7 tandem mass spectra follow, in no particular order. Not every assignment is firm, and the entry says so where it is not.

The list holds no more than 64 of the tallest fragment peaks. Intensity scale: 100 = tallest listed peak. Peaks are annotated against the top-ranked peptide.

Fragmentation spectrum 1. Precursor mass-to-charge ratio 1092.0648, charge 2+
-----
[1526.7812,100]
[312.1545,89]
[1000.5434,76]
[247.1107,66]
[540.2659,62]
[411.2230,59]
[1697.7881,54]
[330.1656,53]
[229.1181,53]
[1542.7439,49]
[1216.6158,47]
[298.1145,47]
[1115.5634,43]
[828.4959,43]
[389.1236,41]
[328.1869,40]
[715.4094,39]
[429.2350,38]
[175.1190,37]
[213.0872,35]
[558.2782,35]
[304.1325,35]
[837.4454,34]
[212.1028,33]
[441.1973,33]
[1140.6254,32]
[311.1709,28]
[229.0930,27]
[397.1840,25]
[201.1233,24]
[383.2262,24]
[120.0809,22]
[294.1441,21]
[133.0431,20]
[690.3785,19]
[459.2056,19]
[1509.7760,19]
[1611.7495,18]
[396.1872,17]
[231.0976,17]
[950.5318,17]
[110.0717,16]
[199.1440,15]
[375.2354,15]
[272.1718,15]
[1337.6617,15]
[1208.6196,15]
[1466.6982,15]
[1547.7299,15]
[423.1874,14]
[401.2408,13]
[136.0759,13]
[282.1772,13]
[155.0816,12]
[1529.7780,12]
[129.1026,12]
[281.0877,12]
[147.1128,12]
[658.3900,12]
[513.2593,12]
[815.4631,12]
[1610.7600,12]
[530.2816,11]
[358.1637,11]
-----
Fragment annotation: -
Rank 1: unassigned

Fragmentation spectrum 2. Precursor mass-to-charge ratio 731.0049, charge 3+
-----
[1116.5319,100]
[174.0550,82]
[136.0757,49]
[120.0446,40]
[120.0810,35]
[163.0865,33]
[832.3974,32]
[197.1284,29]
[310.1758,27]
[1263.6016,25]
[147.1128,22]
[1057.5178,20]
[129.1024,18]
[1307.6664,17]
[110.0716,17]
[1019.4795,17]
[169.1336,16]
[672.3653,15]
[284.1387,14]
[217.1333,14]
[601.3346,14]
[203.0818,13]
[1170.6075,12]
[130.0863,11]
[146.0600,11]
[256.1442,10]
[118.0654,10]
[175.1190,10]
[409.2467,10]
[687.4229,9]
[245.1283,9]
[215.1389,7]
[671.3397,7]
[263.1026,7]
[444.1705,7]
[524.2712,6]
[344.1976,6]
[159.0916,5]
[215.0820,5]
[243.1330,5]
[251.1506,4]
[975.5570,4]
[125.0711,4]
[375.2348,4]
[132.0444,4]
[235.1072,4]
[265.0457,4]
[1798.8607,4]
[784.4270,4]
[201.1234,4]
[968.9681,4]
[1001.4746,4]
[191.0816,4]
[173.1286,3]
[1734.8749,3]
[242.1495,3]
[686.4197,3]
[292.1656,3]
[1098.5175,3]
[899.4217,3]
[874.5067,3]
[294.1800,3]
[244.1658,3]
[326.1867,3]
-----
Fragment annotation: -
Rank 1: unknown

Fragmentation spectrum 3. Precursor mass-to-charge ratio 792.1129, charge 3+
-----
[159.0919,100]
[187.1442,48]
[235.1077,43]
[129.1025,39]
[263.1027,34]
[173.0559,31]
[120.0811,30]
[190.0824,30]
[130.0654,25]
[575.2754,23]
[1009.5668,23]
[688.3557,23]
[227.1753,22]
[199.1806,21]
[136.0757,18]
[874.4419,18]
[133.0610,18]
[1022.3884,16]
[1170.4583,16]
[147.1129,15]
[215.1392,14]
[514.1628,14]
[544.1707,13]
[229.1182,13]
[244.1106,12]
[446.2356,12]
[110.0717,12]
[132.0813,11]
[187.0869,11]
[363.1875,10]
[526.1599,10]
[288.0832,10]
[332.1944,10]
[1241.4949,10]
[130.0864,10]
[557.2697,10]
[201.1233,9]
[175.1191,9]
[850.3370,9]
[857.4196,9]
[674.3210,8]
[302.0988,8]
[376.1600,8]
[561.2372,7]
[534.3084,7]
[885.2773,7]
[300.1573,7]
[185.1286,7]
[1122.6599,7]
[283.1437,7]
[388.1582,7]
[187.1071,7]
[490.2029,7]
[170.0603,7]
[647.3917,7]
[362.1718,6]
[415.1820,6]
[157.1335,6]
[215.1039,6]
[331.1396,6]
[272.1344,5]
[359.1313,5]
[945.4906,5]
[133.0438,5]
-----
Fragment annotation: -
Rank 1: none found

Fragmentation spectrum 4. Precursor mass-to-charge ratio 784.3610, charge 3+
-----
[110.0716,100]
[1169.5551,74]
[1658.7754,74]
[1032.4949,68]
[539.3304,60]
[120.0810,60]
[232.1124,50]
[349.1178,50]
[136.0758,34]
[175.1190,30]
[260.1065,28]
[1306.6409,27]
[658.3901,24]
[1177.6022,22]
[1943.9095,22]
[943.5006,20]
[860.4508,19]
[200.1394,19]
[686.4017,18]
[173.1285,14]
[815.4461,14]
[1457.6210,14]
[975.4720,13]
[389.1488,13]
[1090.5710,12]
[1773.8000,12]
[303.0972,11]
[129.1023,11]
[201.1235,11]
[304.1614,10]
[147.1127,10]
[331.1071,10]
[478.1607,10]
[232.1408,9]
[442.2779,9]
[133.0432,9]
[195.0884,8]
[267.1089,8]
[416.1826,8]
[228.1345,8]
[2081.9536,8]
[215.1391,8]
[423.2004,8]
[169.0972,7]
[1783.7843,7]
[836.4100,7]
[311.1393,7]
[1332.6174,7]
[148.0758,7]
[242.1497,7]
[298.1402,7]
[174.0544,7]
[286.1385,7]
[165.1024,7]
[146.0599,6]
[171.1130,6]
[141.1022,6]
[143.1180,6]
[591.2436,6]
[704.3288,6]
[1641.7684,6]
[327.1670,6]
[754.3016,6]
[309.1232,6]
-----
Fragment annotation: -
Rank 1: no peptide assigned

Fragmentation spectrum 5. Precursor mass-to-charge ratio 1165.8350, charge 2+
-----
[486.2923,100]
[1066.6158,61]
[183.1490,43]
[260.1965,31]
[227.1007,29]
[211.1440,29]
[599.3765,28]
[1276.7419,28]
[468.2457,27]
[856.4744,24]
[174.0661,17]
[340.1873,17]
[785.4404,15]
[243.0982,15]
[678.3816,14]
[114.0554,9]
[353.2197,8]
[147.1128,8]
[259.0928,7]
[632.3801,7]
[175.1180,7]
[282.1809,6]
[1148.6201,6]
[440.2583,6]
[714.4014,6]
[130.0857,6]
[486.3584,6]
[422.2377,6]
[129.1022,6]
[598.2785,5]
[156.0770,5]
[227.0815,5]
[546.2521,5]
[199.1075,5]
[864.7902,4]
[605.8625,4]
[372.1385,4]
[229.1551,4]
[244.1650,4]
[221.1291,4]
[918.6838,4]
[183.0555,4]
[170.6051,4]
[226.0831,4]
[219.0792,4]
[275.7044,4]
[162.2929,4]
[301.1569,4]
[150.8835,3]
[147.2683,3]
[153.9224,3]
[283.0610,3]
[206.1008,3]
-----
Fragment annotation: -
Rank 1: not identified

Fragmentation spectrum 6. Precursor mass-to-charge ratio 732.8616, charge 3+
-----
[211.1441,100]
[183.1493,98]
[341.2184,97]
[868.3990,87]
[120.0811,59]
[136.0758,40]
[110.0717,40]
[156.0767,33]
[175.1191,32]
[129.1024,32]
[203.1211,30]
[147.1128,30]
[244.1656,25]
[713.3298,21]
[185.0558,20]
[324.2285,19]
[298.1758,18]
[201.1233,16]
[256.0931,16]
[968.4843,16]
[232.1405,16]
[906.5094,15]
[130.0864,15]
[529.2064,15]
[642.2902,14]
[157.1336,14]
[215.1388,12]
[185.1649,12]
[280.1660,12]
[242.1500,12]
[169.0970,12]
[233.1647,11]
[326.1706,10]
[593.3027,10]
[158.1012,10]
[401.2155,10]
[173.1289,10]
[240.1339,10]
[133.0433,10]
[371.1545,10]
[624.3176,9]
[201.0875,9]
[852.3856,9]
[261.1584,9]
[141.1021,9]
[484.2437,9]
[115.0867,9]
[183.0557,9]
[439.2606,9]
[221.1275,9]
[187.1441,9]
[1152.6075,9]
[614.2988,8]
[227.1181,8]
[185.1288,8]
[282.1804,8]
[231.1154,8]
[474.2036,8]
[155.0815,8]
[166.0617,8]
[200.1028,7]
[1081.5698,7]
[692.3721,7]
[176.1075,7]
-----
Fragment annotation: -
Rank 1: unassigned

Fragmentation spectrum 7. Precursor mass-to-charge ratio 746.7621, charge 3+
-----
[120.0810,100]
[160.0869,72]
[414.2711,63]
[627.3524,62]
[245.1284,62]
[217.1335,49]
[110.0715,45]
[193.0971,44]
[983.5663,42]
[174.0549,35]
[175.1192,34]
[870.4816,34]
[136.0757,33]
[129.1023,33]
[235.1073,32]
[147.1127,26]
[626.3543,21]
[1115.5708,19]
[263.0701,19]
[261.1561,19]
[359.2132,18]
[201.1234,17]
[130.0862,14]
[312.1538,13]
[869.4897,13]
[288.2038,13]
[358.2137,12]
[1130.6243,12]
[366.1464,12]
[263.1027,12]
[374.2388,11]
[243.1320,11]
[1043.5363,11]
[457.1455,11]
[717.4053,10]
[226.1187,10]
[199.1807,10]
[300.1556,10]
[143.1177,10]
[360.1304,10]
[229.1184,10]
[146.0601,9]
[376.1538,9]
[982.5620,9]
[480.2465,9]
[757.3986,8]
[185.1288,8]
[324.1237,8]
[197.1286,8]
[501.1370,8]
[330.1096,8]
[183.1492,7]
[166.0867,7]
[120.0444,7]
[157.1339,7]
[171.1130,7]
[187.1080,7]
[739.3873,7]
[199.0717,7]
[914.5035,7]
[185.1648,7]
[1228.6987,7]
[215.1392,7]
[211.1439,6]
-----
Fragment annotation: -
Rank 1: none found

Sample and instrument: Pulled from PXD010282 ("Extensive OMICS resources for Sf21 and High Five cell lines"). The study's record names Spodoptera frugiperda and Trichoplusia ni. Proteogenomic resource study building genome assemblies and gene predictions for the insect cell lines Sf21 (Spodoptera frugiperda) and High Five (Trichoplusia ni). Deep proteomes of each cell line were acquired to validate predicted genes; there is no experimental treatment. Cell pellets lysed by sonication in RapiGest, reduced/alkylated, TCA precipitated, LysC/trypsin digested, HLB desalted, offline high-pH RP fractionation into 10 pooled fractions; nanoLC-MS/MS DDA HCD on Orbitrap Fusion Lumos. Cleavage enzyme: trypsin. Fragment m/z values are singly charged equivalents where a charge could be assigned, and as recorded otherwise.